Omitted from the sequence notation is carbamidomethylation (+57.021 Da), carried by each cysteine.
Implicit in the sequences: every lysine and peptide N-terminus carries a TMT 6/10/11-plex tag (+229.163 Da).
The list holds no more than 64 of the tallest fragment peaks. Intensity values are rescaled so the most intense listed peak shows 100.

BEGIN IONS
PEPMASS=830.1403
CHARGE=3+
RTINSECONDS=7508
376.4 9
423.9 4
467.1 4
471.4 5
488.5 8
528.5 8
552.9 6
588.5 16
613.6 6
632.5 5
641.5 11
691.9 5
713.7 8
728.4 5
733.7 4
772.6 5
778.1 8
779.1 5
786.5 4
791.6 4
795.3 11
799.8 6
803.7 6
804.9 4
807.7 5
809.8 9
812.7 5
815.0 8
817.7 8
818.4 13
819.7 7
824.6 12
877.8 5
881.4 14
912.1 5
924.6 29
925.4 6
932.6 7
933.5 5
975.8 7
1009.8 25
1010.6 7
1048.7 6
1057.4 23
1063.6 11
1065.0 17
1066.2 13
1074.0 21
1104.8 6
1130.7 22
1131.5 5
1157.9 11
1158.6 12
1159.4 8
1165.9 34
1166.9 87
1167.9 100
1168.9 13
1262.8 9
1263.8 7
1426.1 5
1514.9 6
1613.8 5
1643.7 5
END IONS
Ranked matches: {"LQGISFGMYSAEELKK": "99%"}
PTMs: only the fixed ones
Chemical formula: C105[13C]12H189N22[15N]3O31S
Error: -1.0 ppm
Share of listed intensity explained: 39%
Backbone bonds with an ion: 15 of 15
Precursor neutral mass: 2487.399 Da
Identified fragments:
- y1, 376.4
- y3^2, 423.9
- b2, 471.4
- y4^2, 488.5
- b3, 528.5
- y5^2, 552.9
- y6^2, 588.5
- b4, 641.5
- y8^2, 713.7
- b5, 728.4
- y2, 733.7
- y10^2, 807.7
- parent-H2O^3, 824.6
- y11^2, 881.4
- y12^2, 924.6
- b7, 932.6
- b7 13C, 933.5
- y4, 975.8
- y14^2, 1009.8
- b15^2, 1057.4
- b8, 1063.6
- y15-H2O^2 or y15-NH3^2, 1065.0
- y15^2, 1074.0
- y5, 1104.8
- y6-H2O, 1157.9
- y7, 1262.8
- y7 13C, 1263.8
- y10, 1613.8

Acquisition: The sample was sourced from Homo sapiens. Digestion of the proteins employed trypsin. Tandem mass spectra were obtained on Orbitrap Fusion Lumos by means of CID fragmentation. The fragment scans are low resolution (about ±0.5 m/z).